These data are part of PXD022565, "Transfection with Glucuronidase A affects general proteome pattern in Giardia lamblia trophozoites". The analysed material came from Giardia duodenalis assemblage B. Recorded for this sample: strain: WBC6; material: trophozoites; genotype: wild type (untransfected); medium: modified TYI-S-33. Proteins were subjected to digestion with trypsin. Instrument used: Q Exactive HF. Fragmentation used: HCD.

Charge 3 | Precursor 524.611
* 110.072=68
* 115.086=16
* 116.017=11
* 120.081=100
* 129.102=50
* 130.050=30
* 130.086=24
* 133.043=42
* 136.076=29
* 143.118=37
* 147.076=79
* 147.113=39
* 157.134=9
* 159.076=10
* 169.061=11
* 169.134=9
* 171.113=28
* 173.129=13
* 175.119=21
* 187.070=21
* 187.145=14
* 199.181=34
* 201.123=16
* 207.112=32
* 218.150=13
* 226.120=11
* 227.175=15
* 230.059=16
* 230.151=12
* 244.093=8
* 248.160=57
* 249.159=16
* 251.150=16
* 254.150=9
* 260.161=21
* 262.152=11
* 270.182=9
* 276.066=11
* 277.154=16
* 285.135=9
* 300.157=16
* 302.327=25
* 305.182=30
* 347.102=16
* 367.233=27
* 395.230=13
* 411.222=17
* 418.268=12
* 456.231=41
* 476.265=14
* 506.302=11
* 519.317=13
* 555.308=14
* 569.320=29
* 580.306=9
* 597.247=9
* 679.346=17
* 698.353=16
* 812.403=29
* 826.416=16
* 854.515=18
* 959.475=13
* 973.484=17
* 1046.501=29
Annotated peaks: 175.119 is y1 +R, 262.152 is y2 +S, 456.231 is y4 +GH, 569.320 is y5 +L, 698.353 is y6 +E, 812.403 is y7 +N, 959.475 is y8 +F, 1046.501 is y9 +S, 580.306 is y10 2+ +I, 187.070 is b2 +EG, 300.157 is b3 +L, 169.061 is b2-H2O, 395.230 is b4-H2O, 159.076 is a2, 110.072 is imm. H, 120.081 is imm. F
Assignment: EGLIISFNELGHSR, secure, 99%
Mods: none | Calculated monoisotopic mass: 1570.8104 Da | Bonds covered: 11 of 13
Likely also present: C(cam)DALHFFC(cam)TISAK (3+, m/z 523.91): 147.113 is y1, 218.150 is y2, 276.066 is b2, 305.182 is y3, 347.102 is b3, 418.268 is y4, 519.317 is y5, 597.247 is b5, 679.346 is y6, 826.416 is y7, 973.484 is y8